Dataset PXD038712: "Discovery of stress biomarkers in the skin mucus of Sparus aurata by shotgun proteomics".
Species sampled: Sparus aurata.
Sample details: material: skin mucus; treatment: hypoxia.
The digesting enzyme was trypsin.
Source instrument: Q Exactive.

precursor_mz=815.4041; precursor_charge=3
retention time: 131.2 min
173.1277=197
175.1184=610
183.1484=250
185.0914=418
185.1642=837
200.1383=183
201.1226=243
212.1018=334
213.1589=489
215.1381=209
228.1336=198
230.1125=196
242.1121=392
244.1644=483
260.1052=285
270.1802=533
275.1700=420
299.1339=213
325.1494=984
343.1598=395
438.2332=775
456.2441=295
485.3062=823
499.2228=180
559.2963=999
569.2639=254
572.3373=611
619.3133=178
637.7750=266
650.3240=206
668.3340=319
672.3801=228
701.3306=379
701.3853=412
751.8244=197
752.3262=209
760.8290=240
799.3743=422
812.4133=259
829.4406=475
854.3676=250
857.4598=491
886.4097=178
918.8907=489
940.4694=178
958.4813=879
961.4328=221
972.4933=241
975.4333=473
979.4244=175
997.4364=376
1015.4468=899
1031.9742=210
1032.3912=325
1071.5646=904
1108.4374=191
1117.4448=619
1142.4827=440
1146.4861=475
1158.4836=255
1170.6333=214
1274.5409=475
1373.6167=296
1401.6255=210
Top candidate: SAVSHSVMSEMQVIEQESPIGAK
Certainty: probable, 90%
Lower-ranked matches: -
Elemental formula: C102H170N28O37S2
Calculated monoisotopic mass: 2443.1723 Da
Mass error: +7.4 ppm
Order not shown by the fragments: S1-S6, P19-I20, G21-K23
Assignments:
- 275.1700: y3 +GAK
- 485.3062: y5 +PI
- 572.3373: y6 +S
- 701.3853: y7 +E
- 829.4406: y8 +Q
- 958.4813: y9 +E
- 1071.5646: y10 +I
- 1170.6333: y11 +V
- 569.2639: b6
- 668.3340: b7 +V
- 799.3743: b8 +M
- 886.4097: b9 +S
- 1015.4468: b10 +E
- 1146.4861: b11 +M
- 1274.5409: b12 +Q
- 637.7750: b12++
- 1373.6167: b13 +V
- 200.1383: y2-H2O
- 201.1226: y2-NH3
- 812.4133: y8-NH3
- 940.4694: y9-H2O
- 650.3240: b7-H2O
- 997.4364: b10-H2O
- 499.2228: b10-H2O++